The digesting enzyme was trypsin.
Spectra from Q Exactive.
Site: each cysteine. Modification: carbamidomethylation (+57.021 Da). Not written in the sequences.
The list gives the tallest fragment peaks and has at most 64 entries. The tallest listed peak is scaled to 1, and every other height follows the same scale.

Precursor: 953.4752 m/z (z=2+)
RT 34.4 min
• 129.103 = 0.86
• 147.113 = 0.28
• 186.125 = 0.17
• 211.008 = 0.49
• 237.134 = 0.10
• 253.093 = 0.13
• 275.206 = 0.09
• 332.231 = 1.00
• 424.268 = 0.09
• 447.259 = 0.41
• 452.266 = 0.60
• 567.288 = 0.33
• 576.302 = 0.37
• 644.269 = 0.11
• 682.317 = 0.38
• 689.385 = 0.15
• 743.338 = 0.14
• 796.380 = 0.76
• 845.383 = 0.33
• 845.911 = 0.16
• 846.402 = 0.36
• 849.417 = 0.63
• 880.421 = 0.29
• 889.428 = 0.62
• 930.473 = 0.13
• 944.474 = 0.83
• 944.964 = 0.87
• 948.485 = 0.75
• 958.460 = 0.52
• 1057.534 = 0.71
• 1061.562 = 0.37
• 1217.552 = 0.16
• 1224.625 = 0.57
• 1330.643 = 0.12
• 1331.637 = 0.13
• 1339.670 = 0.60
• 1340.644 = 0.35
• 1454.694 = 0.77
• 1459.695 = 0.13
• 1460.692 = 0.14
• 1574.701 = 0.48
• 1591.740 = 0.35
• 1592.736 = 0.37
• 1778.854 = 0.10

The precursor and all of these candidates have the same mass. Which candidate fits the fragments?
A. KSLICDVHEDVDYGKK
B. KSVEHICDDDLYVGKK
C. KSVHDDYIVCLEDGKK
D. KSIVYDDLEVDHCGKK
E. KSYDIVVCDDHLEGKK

Best fit: C
Ion types: b and y; matched: 7 for A, 9 for B, 27 for C, 7 for D and 7 for E.

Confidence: very high, 99%
Fragment assignments: 129.103 (y1-H2O) | 147.113 (y1) | 186.125 (int. GK) | 237.134 (int. VH) | 253.093 (int. HD) | 275.206 (y2) | 332.231 (y3) | 424.268 (a4) | 447.259 (y4) | 452.266 (b4) | 567.288 (b5) | 576.302 (y5) | 682.317 (b6) | 689.385 (y6) | 796.380 (y13^2) | 845.383 (b7) | 845.911 (y14^2) | 849.417 (y7) | 880.421 (b15^2) | 889.428 (y15^2) | 930.473 (y8-H2O) | 944.474 (precursor-H2O^2) | 944.964 (precursor-NH3^2) | 948.485 (y8) | 958.460 (b8) | 1057.534 (b9) | 1061.562 (y9) | 1217.552 (b10) | 1224.625 (y10) | 1330.643 (b11) | 1331.637 (b11 M+1) | 1339.670 (y11) | 1454.694 (y12) | 1459.695 (b12) | 1460.692 (b12 M+1) | 1574.701 (b13) | 1591.740 (y13) | 1592.736 (y13 M+1)